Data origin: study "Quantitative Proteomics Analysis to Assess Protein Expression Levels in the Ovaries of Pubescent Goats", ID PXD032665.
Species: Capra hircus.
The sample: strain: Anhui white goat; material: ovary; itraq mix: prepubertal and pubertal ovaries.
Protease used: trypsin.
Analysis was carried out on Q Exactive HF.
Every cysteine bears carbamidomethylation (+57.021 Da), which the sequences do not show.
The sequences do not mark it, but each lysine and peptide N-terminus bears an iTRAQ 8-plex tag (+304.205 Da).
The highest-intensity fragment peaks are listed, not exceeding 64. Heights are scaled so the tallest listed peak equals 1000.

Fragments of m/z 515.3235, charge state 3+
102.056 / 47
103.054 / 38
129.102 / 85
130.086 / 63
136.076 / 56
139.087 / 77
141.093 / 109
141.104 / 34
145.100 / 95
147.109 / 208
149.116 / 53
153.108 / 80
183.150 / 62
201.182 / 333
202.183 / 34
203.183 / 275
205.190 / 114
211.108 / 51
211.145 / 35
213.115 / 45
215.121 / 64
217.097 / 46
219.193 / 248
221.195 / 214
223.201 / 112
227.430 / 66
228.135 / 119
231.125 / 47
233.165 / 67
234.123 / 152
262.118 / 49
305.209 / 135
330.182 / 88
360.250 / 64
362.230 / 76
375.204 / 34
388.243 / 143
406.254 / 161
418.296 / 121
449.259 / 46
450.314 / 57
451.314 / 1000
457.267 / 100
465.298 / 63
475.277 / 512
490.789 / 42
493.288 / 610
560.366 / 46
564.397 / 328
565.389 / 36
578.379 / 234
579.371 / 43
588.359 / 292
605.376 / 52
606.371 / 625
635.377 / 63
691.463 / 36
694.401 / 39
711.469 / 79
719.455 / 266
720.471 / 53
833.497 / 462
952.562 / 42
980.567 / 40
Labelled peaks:
- int. NF-CO, 234.123
- int. NF, 262.118
- cleaved tag, 305.209
- b1, 406.254
- y1, 451.314
- a2, 465.298
- b2-H2O, 475.277
- b2, 493.288
- y2, 564.397
- a3, 578.379
- b3-H2O, 588.359
- b3, 606.371
- a4, 691.463
- y3, 711.469
- b4, 719.455
- b5, 833.497
- b6, 980.567
Putative peptide: TSILNFIK (confident)
PTMs: only the fixed ones
Calculated monoisotopic mass: 1542.9595 Da
Intensity explained: 56%
Cleavages seen: 7 of 7
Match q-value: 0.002
Stretches of unproven order: none